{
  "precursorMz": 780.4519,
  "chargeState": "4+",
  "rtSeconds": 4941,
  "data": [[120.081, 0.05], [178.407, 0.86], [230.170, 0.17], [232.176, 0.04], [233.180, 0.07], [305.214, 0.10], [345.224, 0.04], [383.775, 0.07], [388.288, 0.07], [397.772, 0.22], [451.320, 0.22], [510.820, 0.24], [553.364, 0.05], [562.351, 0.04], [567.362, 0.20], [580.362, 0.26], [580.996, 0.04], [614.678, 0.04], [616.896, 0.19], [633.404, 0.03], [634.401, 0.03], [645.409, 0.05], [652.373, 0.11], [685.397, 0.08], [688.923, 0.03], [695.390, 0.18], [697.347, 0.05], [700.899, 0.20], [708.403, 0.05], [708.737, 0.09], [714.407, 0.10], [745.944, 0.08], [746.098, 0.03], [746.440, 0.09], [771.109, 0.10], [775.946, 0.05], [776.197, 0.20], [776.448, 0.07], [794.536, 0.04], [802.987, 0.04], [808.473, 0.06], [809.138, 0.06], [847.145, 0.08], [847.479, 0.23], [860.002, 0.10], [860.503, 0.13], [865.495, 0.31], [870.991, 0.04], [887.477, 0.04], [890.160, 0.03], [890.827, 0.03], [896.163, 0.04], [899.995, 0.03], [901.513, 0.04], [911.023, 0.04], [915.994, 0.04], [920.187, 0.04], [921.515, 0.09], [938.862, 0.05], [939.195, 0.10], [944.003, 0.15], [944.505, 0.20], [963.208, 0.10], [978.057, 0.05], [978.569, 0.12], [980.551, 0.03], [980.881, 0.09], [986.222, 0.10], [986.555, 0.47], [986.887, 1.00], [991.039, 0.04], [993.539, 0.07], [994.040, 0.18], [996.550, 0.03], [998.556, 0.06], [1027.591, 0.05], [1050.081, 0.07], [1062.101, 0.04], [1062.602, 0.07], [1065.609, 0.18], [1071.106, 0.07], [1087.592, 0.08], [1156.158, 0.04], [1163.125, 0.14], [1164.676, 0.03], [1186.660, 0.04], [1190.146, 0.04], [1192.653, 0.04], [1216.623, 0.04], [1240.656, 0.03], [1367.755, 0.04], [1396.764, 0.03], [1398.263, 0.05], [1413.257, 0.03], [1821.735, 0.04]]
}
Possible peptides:
1. (tmtpro)-GK(tmtpro)PEIVGSNLDTLVSIGLDEK(tmtpro) + a sodium ion in place of a proton (+21.982 Da) (site open), probable, 90%
Protein's organism: Homo sapiens
Identified fragments:
m/z 305.214: intact tag
m/z 397.772: b2^2
m/z 451.320: y1
m/z 510.820: b4^2
m/z 562.351: y2-H2O
m/z 567.362: b5^2
m/z 580.362: y2
m/z 616.896: b6^2
m/z 645.409: b7^2
m/z 688.923: b8^2
m/z 695.390: y3
m/z 745.944: b9^2
m/z 746.440: b9^2 M+1
m/z 775.946: precursor-H2O^4
m/z 776.197: precursor-NH3^4
m/z 776.448: precursor-NH3^4 M+1
m/z 794.536: b2
m/z 808.473: y4
m/z 847.479: y5-H2O
m/z 865.495: y5
m/z 870.991: b11^2
m/z 921.515: b12^2
m/z 944.003: y15^2
m/z 944.505: y15^2 M+1
m/z 978.057: b13^2
m/z 978.569: y6
m/z 993.539: y16^2
m/z 1027.591: b14^2
m/z 1050.081: y17^2
m/z 1062.101: b15-H2O^2
m/z 1062.602: b15-NH3^2
m/z 1065.609: y7
m/z 1071.106: b15^2
m/z 1156.158: b17^2
m/z 1163.125: y19^2
m/z 1164.676: y8

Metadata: Taxonomy: Homo sapiens. Proteins were digested with trypsin. The fragmentation method was HCD, and the measurements were made on Orbitrap Fusion Lumos.